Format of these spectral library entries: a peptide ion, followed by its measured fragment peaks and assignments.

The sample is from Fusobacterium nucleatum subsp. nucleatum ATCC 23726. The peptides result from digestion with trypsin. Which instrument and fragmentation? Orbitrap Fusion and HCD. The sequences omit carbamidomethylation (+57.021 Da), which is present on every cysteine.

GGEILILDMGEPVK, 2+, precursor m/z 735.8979
mz:129.102 int:16 y1-H2O+
mz:130.050 int:7
mz:130.086 int:10 y1-NH3+
mz:136.076 int:18
mz:147.113 int:31 y1+
mz:159.092 int:8
mz:169.134 int:19 internal PV-CO
mz:171.113 int:9
mz:173.446 int:4
mz:173.456 int:26
mz:185.129 int:5
mz:187.072 int:9 internal GE
mz:197.129 int:26 internal PV
mz:199.181 int:22 internal IL-CO
mz:215.139 int:16 internal EI-CO
mz:216.098 int:9 a3+
mz:227.103 int:4 internal EP
mz:227.176 int:22 internal IL
mz:228.098 int:8
mz:228.134 int:6
mz:243.134 int:23 internal EI
mz:244.093 int:76 b3+
mz:244.108 int:4
mz:246.109 int:6
mz:246.182 int:6 y2+
mz:256.166 int:5
mz:271.141 int:5
mz:284.125 int:6 internal GEP
mz:294.182 int:4
mz:299.136 int:6
mz:300.156 int:8 internal GEI
mz:311.172 int:11
mz:312.156 int:23
mz:314.172 int:6
mz:318.113 int:5 internal MGE
mz:325.224 int:5 y3-H2O+
mz:326.172 int:4 internal EPV
mz:329.183 int:32 a4+
mz:339.167 int:8 b4-H2O+
mz:342.203 int:7 internal ILD
mz:343.235 int:100 y3+
mz:357.178 int:59 b4+
mz:397.245 int:7
mz:424.256 int:6
mz:425.241 int:18
mz:433.140 int:8 internal DMGE
mz:442.267 int:21 a5+
mz:452.253 int:5 b5-H2O+
mz:454.267 int:9 y4-H2O+
mz:470.263 int:26 b5+
mz:472.277 int:6 y4+
mz:529.300 int:15 y5+
mz:538.325 int:5
mz:546.225 int:9
mz:555.352 int:8 a6+
mz:583.347 int:6 b6+
mz:585.363 int:7
mz:660.341 int:35 y6+
mz:689.386 int:4
mz:775.368 int:31 y7+
mz:888.452 int:55 y8+
mz:935.420 int:4
mz:1001.537 int:46 y9+
mz:1114.621 int:28 y10+
Est. probability: 99%

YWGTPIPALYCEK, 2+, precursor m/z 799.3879
mz:136.076 int:51 Imm-Y
mz:147.113 int:16 y1+
mz:149.169 int:6
mz:149.176 int:7
mz:159.077 int:8 internal GT
mz:159.092 int:36 Imm-W
mz:169.098 int:12 internal PA
mz:173.454 int:7
mz:175.119 int:18
mz:183.150 int:18 internal PI-CO
mz:185.165 int:26
mz:187.087 int:18
mz:187.145 int:11
mz:191.082 int:62
mz:197.129 int:8
mz:199.181 int:13
mz:201.124 int:7
mz:211.145 int:10 internal PI
mz:213.160 int:28
mz:215.140 int:13
mz:216.098 int:8
mz:227.176 int:7
mz:229.119 int:7
mz:233.165 int:13
mz:238.120 int:7
mz:244.094 int:13
mz:244.109 int:8 internal WG
mz:255.150 int:9
mz:260.198 int:9
mz:261.160 int:11
mz:272.177 int:15
mz:282.182 int:23 internal IPA
mz:290.114 int:9
mz:322.156 int:54 a2+
mz:345.157 int:7 internal WGT
mz:350.151 int:35 b2+
mz:357.178 int:9
mz:379.235 int:8 internal PIPA
mz:389.220 int:9
mz:407.173 int:13 b3+
mz:411.204 int:15
mz:417.251 int:8
mz:436.188 int:33 y3+
mz:445.246 int:9 internal PALY
mz:456.320 int:8
mz:513.342 int:10
mz:599.252 int:28 y4+
mz:601.321 int:9
mz:712.336 int:16 y5+
mz:734.321 int:8 internal PALYCE
mz:755.441 int:13
mz:783.374 int:7 y6+
mz:817.421 int:8
mz:818.418 int:10
mz:821.405 int:10
mz:854.512 int:7
mz:880.427 int:100 y7+
mz:947.463 int:6
mz:985.553 int:14
mz:1090.563 int:29 y9+
mz:1093.530 int:10
mz:1094.530 int:16
mz:1207.611 int:8
mz:1248.632 int:8 y11+
Est. probability: 99%

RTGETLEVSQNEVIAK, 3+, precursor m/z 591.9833
mz:147.113 int:19 y1+
mz:149.158 int:5
mz:149.167 int:7
mz:149.176 int:10
mz:149.185 int:6
mz:169.134 int:4
mz:171.113 int:4
mz:173.457 int:5
mz:175.119 int:7
mz:183.113 int:4
mz:187.144 int:7 internal TL-CO
mz:201.124 int:7 y2-NH3+
mz:204.134 int:5
mz:207.113 int:5
mz:215.139 int:10 internal TL
mz:216.098 int:10 internal SQ
mz:218.150 int:19 y2+
mz:219.150 int:6
mz:243.134 int:5 internal LE
mz:244.093 int:10 internal NE
mz:244.166 int:10
mz:249.160 int:4
mz:284.172 int:8
mz:331.235 int:16 y3+
mz:343.162 int:14 internal NEV
mz:351.204 int:5
mz:355.126 int:5
mz:372.152 int:4 internal QNE
mz:373.220 int:4
mz:430.303 int:10 y4+
mz:444.220 int:13 b4+
mz:454.194 int:5
mz:459.185 int:12 internal SQNE
mz:501.244 int:6
mz:517.273 int:10 a5+
mz:527.258 int:18 b5-H2O+
mz:540.243 int:4
mz:541.228 int:6
mz:545.269 int:47 b5+
mz:558.253 int:6
mz:559.347 int:7 y5+
mz:609.301 int:4
mz:614.327 int:4
mz:630.358 int:21 a6+
mz:658.353 int:39 b6+
mz:665.323 int:5
mz:673.389 int:20 y6+
mz:742.372 int:4
mz:747.386 int:5
mz:759.401 int:31 a7+
mz:770.370 int:4 b7-NH3+
mz:784.423 int:8 y7-NH3+
mz:787.396 int:100 b7+
mz:801.447 int:8 y7+
mz:855.385 int:4
mz:858.469 int:7 a8+
mz:861.428 int:7
mz:886.465 int:13 b8+
mz:888.480 int:31 y8+
mz:938.436 int:12
mz:955.486 int:4 b9-H2O+
mz:968.477 int:4
mz:973.494 int:4 b9+
mz:987.549 int:10 y9+
Est. probability: 99%

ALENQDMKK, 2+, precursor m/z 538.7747
mz:112.087 int:3
mz:128.082 int:5
mz:129.102 int:41 y1-H2O+
mz:130.086 int:12 y1-NH3+
mz:141.066 int:4
mz:143.118 int:4
mz:147.113 int:17 y1+
mz:157.134 int:100 a2+
mz:159.092 int:3
mz:169.061 int:9
mz:173.452 int:27
mz:175.119 int:16
mz:185.129 int:27 b2+
mz:187.072 int:15
mz:197.128 int:4
mz:213.088 int:5
mz:215.139 int:10 internal LE-CO
mz:226.083 int:8 internal EN-H2O
mz:226.156 int:4
mz:231.098 int:8
mz:243.134 int:5 internal LE
mz:244.093 int:10 internal EN
mz:254.149 int:4
mz:260.144 int:5 internal MK
mz:272.162 int:4
mz:275.208 int:16 y2+
mz:300.630 int:4
mz:303.215 int:45
mz:314.172 int:5 b3+
mz:329.172 int:3
mz:358.137 int:8 internal NQD
mz:365.184 int:5
mz:375.137 int:4 internal QDM
mz:383.194 int:8
mz:388.700 int:12
mz:406.249 int:19 y3+
mz:418.243 int:7
mz:437.709 int:9 y7-H2O++
mz:446.717 int:4 y7++
mz:452.142 int:5
mz:469.170 int:9
mz:487.181 int:4 internal ENQD
mz:488.753 int:9
mz:520.765 int:5
mz:521.276 int:12 y4+
mz:529.271 int:16
mz:546.301 int:19
mz:620.619 int:4
mz:632.314 int:6 y5-NH3+
mz:671.310 int:3
mz:675.345 int:20
mz:719.612 int:3
mz:746.359 int:5 y6-NH3+
mz:759.372 int:5
mz:763.380 int:27 y6+
mz:776.393 int:33
mz:786.385 int:3
mz:819.025 int:3
mz:874.413 int:11 y7-H2O+
mz:875.405 int:9
mz:892.423 int:30 y7+
mz:946.459 int:4
mz:973.522 int:4
mz:988.562 int:5
Est. probability: 99%

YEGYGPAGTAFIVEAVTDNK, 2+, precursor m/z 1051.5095
mz:169.097 int:13 internal PA
mz:173.448 int:20
mz:173.458 int:19
mz:175.119 int:13
mz:187.071 int:14 internal EG
mz:193.097 int:29 internal GY-CO
mz:199.180 int:12
mz:201.123 int:14 internal VT
mz:215.139 int:14
mz:217.082 int:12 internal TD
mz:221.092 int:15 internal GY
mz:226.119 int:41 internal GPA
mz:229.118 int:15 internal VE
mz:244.129 int:19 y2-NH3+
mz:261.156 int:64 y2+
mz:265.119 int:69 a2+
mz:283.141 int:16 internal GPAG
mz:293.114 int:81 b2+
mz:300.156 int:19 internal VEA
mz:304.130 int:12
mz:309.156 int:18
mz:311.139 int:13
mz:327.167 int:13 internal PAGT
mz:332.125 int:19 b3-H2O+
mz:332.198 int:13 internal AFI
mz:350.135 int:100 b3+
mz:366.178 int:15
mz:376.183 int:29 y3+
mz:380.194 int:14
mz:389.146 int:13
mz:398.204 int:15 internal PAGTA
mz:407.157 int:12 internal EGYG
mz:413.241 int:12 internal IVEA
mz:437.215 int:16
mz:468.177 int:11
mz:472.257 int:12
mz:477.232 int:99 y4+
mz:485.205 int:22
mz:545.273 int:20 internal PAGTAF
mz:560.309 int:16
mz:576.301 int:45 y5+
mz:584.283 int:11
mz:647.337 int:58 y6+
mz:658.356 int:12
mz:689.394 int:15
mz:757.425 int:12
mz:758.372 int:13 y7-H2O+
mz:776.380 int:54 y7+
mz:875.448 int:69 y8+
mz:957.505 int:15
mz:981.535 int:15
mz:988.532 int:44 y9+
mz:1135.599 int:46 y10+
mz:1159.628 int:13
mz:1206.636 int:36 y11+
mz:1272.713 int:16
mz:1307.689 int:14 y12+
mz:1360.689 int:21
mz:1364.705 int:35 y13+
mz:1435.741 int:14 y14+
mz:1441.755 int:12
mz:1515.802 int:15
mz:1532.796 int:20 y15+
mz:1589.819 int:22 y16+
Est. probability: 99%